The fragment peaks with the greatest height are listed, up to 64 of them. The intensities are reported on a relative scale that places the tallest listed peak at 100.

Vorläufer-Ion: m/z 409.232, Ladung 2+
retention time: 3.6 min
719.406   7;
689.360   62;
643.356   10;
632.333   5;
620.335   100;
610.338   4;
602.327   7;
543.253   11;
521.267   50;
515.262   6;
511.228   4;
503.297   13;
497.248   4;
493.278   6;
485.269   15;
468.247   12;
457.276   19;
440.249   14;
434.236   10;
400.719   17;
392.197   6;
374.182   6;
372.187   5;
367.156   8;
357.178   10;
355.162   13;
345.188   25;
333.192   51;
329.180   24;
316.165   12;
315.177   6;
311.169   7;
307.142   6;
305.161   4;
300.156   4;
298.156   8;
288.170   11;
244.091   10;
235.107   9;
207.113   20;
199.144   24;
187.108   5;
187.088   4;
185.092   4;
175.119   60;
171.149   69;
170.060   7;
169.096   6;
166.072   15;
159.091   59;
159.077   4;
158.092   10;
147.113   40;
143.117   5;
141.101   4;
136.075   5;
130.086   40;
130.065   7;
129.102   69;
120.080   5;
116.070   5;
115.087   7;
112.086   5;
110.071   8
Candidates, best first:
1) KGEGIWK | 99%
Modifications: none; Formula: C38H60N10O10; Calculated mass: 816.4494 Da
Interpreted peaks: 129.102 -> y1-H2O | 130.086 -> y1-NH3 | 147.113 -> y1 | 159.091 -> immonium W | 169.096 -> b2-NH3 | 244.091 -> int GEG | 300.156 -> int EGI | 316.165 -> y2-NH3 | 333.192 -> y2 | 345.188 -> y6 2+ | 355.162 -> b4-NH3 | 357.178 -> int GEGI | 372.187 -> b4 | 400.719 -> p-NH3 2+ | 457.276 -> a5 | 468.247 -> b5-NH3 | 485.269 -> b5 | 503.297 -> y4 | 632.333 -> y5 | 689.360 -> y6

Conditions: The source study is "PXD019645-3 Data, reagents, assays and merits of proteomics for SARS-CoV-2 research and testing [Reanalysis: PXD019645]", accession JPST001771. Sample conditions: material: cells. Cleavage enzyme: trypsin. MS used: Orbitrap Fusion Lumos.